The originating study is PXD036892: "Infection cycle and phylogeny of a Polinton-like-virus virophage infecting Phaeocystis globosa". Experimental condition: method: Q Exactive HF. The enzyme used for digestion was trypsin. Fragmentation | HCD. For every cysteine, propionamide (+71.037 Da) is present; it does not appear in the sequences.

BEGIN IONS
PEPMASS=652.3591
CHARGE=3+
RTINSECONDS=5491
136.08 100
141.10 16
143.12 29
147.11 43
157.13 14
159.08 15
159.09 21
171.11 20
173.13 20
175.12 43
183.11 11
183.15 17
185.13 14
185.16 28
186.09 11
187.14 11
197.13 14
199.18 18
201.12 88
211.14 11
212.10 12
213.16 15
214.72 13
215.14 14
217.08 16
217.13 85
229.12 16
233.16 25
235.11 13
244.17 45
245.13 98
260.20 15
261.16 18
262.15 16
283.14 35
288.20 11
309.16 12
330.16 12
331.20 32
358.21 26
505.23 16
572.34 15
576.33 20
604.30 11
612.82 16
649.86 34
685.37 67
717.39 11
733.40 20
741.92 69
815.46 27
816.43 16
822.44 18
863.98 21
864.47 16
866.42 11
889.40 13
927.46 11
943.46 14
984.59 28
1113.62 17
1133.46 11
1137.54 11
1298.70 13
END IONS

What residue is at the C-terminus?
K (lysine).

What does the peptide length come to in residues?
Peptide length = 20 residues.

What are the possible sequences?
DLPFIAGQEGGGKIAAVSPK
Estimated probability: 0.99
Other possibilities: none close

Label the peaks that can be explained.
- y(1), 147.11
- a(2), 201.12
- b(2), 229.12
- y(2), 244.17
- y(3), 331.20
- int LPF, 358.21
- y(6), 572.34
- y(14)(2+), 649.86
- y(15)(2+), 685.37
- y(16)-NH3(2+), 733.40
- y(16)(2+), 741.92
- y(17)(2+), 815.46
- y(18)(2+), 863.98
- y(11), 984.59
- y(12), 1113.62
- y(14), 1298.70

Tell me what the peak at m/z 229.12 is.
The ion b(2) gives the peak at m/z 229.12; it corresponds to the first 2 residues (DL), charge 1+.

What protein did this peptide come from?
Enoyl reductase (ER) domain-containing protein (PANT1444_LOCUS11994, A0A7S0EQV0, Phaeocystis antarctica), residues 17 to 36.